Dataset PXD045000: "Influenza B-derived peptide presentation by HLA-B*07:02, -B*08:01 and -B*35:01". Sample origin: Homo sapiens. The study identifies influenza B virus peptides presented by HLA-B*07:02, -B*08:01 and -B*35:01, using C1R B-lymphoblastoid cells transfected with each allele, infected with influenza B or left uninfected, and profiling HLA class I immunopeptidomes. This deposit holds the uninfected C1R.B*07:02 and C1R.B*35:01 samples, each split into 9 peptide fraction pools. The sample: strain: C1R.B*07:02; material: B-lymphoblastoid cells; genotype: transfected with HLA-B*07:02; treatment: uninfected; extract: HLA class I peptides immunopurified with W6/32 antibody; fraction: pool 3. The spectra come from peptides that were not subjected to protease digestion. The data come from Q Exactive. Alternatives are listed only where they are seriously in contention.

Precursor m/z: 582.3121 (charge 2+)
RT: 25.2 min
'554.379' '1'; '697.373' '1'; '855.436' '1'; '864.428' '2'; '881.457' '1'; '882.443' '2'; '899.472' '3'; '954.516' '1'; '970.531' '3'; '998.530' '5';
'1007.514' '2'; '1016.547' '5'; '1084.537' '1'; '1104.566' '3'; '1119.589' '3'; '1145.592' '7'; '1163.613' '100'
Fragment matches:
y(9): 1007.514
b(6): 697.373
b(8): 899.472
b(9): 998.530
b(8)-H2O: 881.457
b(8)-NH3: 882.443
p: 1163.613
Possible sequences: {"RPRTGETTVF": "90%"}
Theoretical neutral mass: 1162.6095 Da; Error: +0.2 ppm; Matched intensity: 80%; Protein: RELT-like protein 2 (RELL2, Q8NC24); Neutral mass: 1162.610 Da; Residues whose order the peaks leave open: P2-E6